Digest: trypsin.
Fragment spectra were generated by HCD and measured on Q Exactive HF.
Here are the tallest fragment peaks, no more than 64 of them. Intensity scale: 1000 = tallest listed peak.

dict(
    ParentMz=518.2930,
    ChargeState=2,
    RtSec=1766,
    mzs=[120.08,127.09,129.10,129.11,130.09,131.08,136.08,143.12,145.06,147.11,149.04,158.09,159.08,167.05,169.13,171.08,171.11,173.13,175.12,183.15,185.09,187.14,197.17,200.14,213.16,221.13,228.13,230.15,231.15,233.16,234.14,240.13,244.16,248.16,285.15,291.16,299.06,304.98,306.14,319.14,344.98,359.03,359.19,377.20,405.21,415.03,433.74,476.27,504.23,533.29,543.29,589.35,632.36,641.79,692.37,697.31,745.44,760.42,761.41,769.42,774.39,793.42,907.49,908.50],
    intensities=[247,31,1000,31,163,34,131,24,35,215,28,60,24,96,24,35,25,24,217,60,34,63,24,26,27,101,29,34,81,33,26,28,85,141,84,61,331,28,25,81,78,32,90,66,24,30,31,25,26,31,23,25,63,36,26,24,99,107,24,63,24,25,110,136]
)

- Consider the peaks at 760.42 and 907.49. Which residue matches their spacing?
  The two peaks differ by 147.07; this matches phenylalanine (F), residue mass 147.07.

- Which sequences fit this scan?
  KFGNLVETK, probability 99%

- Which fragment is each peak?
  120.08,imm. F
129.10,y(1)-H2O
130.09,y(1)-NH3
147.11,y(1)
230.15,y(2)-H2O
248.16,y(2)
285.15,GNL internal
319.14,FGN internal
359.19,y(3)-H2O
377.20,y(3)
476.27,y(4)
543.29,b(5)-NH3
589.35,y(5)
760.42,y(7)
907.49,y(8)